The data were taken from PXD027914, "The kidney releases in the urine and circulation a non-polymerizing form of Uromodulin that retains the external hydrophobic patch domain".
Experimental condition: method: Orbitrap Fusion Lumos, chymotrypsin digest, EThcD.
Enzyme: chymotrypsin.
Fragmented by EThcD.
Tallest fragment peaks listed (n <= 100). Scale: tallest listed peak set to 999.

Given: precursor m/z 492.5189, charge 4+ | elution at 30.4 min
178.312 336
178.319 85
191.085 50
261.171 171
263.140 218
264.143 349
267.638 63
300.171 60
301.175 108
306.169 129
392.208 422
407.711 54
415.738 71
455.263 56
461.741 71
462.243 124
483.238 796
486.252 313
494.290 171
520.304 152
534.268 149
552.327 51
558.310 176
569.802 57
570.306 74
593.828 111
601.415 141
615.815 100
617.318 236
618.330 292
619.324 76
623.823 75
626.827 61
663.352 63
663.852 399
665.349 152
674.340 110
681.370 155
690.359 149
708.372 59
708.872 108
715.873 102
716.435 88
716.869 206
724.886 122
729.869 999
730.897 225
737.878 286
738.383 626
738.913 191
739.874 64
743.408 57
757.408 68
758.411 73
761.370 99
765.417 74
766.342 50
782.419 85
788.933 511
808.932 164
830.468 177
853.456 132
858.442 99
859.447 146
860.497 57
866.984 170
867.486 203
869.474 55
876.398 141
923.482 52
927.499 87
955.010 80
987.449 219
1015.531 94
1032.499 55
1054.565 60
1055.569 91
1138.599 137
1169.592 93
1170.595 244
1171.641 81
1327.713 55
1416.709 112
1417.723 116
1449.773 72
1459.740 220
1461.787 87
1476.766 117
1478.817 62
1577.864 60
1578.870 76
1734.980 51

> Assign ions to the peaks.
  455.263 y4
  869.474 y8
  552.327 z5
  681.370 z6
  782.419 z7
  853.456 z8
  1138.599 z10
  569.802 z10 2+
  626.827 z11 2+
  724.886 z13 2+
  788.933 z14 2+
  866.984 z15 2+
  392.208 c3
  520.304 c4
  830.468 c7
  415.738 c7 2+
  558.310 c9 2+
  593.828 c10 2+
  708.872 c12 2+
  765.417 c13 2+
  808.932 c14 2+
  618.330 c16 3+
  1449.773 z13+H
  1577.864 z14+H
  486.252 b4-NH3
  191.085 a2
  570.306 z10 2+ M+1
  867.486 z15 2+ M+1
  1578.870 z14+H M+1

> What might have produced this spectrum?
SMRKVPNREATEISHVL - high, 99%

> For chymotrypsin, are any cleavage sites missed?
Zero.

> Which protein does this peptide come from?
Collectrin (CLTRN, Q9HBJ8), residues 57 to 73.